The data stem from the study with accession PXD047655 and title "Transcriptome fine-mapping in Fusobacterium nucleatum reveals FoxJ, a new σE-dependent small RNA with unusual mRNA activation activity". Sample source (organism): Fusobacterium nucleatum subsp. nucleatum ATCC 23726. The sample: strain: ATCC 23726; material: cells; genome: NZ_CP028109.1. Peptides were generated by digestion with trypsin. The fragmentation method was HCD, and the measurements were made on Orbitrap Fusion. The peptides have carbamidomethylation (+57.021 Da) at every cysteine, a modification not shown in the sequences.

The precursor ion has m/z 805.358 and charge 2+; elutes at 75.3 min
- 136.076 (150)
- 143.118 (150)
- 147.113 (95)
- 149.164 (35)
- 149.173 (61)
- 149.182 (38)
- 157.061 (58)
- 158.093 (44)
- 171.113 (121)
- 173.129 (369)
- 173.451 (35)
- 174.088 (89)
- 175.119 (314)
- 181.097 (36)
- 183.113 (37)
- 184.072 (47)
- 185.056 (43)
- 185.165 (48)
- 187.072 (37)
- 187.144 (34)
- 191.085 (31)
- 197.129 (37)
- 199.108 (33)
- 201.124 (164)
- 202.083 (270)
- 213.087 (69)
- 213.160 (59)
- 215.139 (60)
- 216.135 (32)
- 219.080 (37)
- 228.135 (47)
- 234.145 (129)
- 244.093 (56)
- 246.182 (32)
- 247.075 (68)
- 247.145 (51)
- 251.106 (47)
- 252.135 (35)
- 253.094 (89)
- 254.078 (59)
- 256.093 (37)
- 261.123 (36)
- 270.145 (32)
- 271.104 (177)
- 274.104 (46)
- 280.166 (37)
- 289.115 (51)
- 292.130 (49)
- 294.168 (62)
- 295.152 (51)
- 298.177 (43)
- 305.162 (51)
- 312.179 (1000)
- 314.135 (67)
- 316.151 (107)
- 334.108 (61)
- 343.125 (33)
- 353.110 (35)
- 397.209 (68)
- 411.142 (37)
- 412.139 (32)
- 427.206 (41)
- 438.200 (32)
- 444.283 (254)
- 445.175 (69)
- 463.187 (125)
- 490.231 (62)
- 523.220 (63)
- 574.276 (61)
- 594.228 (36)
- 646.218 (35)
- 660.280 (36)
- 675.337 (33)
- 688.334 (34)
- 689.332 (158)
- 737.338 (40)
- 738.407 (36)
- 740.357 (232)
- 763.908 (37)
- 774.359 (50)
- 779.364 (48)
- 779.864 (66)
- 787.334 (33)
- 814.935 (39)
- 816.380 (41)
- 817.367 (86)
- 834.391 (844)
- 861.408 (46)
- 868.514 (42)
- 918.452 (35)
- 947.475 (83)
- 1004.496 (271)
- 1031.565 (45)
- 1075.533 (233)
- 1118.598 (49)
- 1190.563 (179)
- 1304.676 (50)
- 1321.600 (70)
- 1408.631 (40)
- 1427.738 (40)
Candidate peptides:
- NSSMDAGLPYFDHR (confident)
Modified residues: none | Formula: C69H100N20O23S | Share of listed intensity explained: 56% | Bonds covered: 12 of 13 | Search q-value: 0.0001 | Species: Fusobacterium nucleatum | Neutral mass: 1608.701 Da | Order not shown by the fragments: N1-S2
Ions assigned: {"136.076": "immonium Y", "143.118": "int. GL-CO", "158.093": "y1-NH3", "171.113": "int. GL", "174.088": "a2", "175.119": "y1", "184.072": "b2-H2O", "185.056": "b2-NH3", "187.072": "int. DA", "191.085": "int. SM-CO", "202.083": "b2", "219.080": "int. SM", "244.093": "int. DAG", "247.075": "int. MD", "253.094": "int. DH", "261.123": "a3", "271.104": "b3-H2O", "289.115": "b3", "294.168": "y2-H2O", "295.152": "y2-NH3", "312.179": "y2", "334.108": "int. SMD", "427.206": "y3", "523.220": "int. PYFD", "574.276": "y4", "646.218": "b7-NH3", "660.280": "int. PYFDH", "737.338": "y5", "816.380": "y6-H2O", "817.367": "y6-NH3", "834.391": "y6", "947.475": "y7", "1004.496": "y8", "1075.533": "y9", "1190.563": "y10", "1321.600": "y11", "1408.631": "y12"}